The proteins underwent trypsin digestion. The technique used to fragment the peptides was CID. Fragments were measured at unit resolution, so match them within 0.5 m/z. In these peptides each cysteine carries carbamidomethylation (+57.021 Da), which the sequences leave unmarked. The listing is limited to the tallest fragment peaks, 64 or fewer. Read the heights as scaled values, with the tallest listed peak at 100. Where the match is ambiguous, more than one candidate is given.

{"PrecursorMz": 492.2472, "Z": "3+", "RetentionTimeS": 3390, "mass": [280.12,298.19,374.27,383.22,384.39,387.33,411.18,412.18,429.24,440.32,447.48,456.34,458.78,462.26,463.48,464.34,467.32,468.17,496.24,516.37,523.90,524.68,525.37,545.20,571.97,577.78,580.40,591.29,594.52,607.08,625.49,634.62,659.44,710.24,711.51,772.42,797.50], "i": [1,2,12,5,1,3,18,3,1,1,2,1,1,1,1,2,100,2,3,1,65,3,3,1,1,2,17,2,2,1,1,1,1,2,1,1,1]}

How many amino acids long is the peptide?
Residue count: 11.

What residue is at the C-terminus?
The residue is lysine (K).

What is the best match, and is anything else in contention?
EWLIWREEGEK (0.99)

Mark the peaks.
y6(2+) 374.27, y9(3+) 387.33, b3-H2O 411.18, b3-H2O iso1 412.18, y7(2+) 467.32, y8(2+) 523.90, y9(2+) 580.40, y5 591.29

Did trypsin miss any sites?
1, located after R6.

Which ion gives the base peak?
Peak m/z 467.32 -> y7(2+): the last 7 residues (WREEGEK), charge 2+.

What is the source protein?
Protein TANC2 (Tanc2, A2A690, Mus musculus), residues 769 to 779 (other genes whose proteins hold it: 1).

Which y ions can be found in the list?
y5, y6, y7, y8 and y9.